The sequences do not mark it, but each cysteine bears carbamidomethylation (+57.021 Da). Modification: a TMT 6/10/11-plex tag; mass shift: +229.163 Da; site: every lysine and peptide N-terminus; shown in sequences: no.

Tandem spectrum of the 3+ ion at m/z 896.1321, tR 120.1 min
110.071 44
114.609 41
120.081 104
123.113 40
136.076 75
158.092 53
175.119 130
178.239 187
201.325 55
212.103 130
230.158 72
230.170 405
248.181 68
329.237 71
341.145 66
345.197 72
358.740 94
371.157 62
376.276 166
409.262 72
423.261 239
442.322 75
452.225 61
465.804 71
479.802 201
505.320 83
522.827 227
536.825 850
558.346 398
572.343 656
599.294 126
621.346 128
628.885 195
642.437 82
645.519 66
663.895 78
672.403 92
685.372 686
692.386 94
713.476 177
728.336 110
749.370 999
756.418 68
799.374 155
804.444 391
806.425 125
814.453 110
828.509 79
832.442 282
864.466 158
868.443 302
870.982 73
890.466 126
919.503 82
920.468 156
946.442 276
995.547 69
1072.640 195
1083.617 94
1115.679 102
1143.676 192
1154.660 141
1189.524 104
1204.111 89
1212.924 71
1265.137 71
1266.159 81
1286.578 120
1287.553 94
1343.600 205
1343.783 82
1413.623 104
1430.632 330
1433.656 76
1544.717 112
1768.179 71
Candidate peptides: {"KEELNAISGPNEFAEFYNR": "99%"}
Chemical formula: C115[13C]8H186N28[15N]2O37
Calculated mass: 2685.3804 Da
Precursor mass error: -2.2 ppm
Backbone bonds with an ion: 15 of 18
Taxon: Felis catus
Neutral mass: 2685.374 Da
Marked peaks:
y1+: 175.119
y3+: 452.225
y4+: 599.294
y5+: 728.336
y6+: 799.374
y7+: 946.442
y9+: 1189.524
y10+: 1286.578
y11+: 1343.600
y12+: 1430.632
b2++: 358.740
b3++: 423.261
b4++: 479.802
b5+: 1072.640
b5++: 536.825
b6+: 1143.676
b6++: 572.343
b7++: 628.885
b8+: 1343.783
b8++: 672.403
b12++: 870.982
y1-NH3+: 158.092
a6+: 1115.679
prec-NH3+++: 890.466
internal PN: 212.103
internal PNE: 341.145
imm(F): 120.081
imm(Y): 136.076
tag ion: 230.170

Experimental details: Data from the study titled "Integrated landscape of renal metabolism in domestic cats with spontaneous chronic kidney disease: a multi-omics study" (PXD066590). Species of origin: Felis catus. Protease used: trypsin. For these measurements the instrument was Orbitrap Fusion Lumos.